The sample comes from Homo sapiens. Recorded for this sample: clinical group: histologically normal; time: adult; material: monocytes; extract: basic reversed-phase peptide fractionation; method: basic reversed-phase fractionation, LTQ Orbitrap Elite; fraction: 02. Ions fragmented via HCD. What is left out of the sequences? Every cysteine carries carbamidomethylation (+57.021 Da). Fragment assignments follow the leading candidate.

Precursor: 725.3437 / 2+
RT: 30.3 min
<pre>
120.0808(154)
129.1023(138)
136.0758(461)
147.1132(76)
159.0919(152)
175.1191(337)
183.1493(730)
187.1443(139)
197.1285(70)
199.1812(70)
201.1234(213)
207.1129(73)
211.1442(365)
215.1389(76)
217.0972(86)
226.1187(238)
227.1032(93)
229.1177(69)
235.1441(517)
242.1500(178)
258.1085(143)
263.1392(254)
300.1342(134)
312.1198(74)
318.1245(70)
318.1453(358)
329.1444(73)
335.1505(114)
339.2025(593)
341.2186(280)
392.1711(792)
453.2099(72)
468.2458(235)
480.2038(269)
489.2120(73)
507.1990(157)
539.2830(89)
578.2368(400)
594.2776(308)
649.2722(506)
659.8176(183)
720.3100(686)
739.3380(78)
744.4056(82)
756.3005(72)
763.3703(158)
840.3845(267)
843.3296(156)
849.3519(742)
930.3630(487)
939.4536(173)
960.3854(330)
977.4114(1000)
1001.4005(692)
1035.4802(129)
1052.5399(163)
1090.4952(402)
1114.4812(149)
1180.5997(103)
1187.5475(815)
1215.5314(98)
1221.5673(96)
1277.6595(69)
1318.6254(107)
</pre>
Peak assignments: imm. Y 136.0758; y1 175.1191; int(PL-28) 183.1493; int(PL) 211.1442; a2 235.1441; int(LQ) 242.1500; int(QE) 258.1085; b2 263.1392; y2-17 318.1245; int(QEA) 329.1444; y2 335.1505; int(PLQ) 339.2025; y3 392.1711; int(PLQE) 468.2458; y9-18^2 480.2038; y9^2 489.2120; y4 507.1990; int(PLQEA) 539.2830; y5 578.2368; y11^2 594.2776; y6 649.2722; y7 720.3100; y8 849.3519; y9-17 960.3854; y9 977.4114; y10 1090.4952; y11 1187.5475
Best match: VYPLQEAAADGCR (almost certain, 99%)
PTMs: only the fixed ones
Chemical formula: C61H96N18O21S
Explained intensity: 65%
Measured neutral mass: 1448.673 Da
Residues whose order the peaks leave open: V1-Y2